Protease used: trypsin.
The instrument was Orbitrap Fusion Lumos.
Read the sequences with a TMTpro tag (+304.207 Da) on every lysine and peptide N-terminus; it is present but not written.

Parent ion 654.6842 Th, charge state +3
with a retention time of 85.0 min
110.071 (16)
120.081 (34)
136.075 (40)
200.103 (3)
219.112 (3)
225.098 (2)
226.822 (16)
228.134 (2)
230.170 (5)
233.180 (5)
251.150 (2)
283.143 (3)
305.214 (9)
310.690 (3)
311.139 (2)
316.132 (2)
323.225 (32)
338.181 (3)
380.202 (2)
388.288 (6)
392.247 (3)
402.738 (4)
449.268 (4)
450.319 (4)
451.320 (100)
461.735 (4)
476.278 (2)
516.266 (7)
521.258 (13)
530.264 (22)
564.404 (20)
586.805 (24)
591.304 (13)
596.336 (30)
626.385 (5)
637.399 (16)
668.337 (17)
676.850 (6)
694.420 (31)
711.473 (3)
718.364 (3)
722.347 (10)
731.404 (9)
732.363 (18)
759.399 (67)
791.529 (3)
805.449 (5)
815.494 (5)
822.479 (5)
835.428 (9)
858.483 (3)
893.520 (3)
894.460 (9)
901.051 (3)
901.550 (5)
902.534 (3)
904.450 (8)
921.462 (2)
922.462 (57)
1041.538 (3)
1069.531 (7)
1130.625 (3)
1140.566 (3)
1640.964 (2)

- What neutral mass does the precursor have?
  It is 1961.031 Da, since (m/z − 1.00728) × 3 gives that value.

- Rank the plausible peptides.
  SGFYYFAQGWK (99%)

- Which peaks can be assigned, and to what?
  451.320 y1
637.399 y2
694.420 y3
822.479 y4
893.520 y5
392.247 b1
449.268 b2
596.336 b3
759.399 b4
922.462 b5
1069.531 b6
1140.566 b7
310.690 y2-NH3++
805.449 y4-NH3
904.450 b5-H2O
731.404 a4
1041.538 a6
200.103 internal AQ
219.112 internal FA
283.143 internal FY-CO
311.139 internal FY
120.081 immonium F
136.075 immonium Y
305.214 tag ion

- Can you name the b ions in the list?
  b1, b2, b3, b4, b5, b6 and b7.

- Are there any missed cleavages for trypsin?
  No site was missed.